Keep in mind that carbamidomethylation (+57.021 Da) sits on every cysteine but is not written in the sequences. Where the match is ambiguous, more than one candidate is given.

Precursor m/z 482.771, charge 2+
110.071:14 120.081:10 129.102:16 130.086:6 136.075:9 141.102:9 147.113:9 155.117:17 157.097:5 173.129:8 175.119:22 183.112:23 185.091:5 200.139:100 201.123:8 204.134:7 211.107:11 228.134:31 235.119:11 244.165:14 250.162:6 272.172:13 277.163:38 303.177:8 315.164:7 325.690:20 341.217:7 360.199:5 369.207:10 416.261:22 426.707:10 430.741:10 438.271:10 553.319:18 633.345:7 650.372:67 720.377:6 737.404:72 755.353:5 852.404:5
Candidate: NISPHLQR
Match confidence: 65%
Competing matches: NLSPHLQR (30%)
The I/L forms fit the peaks equally well.
Measured neutral mass: 963.527 Da
Annotated peaks (best match):
H immonium 110.07
int. SP-CO 157.10
int. IS-CO 173.13
y1+ 175.12
int. IS-H2O 183.11
int. SP 185.09
a2+ 200.14
int. IS 201.12
b2-NH3+ 211.11
b2+ 228.13
int. PH 235.12
y4++ 277.16
y2+ 303.18
b3+ 315.16
y5++ 325.69
y6-H2O++ 360.20
y6++ 369.21
y3+ 416.26
y4+ 553.32
y5-NH3+ 633.35
y5+ 650.37
y6-NH3+ 720.38
y6+ 737.40

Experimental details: The protein sample was treated with trypsin for digestion. Instrument: Q Exactive (fragmentation by HCD).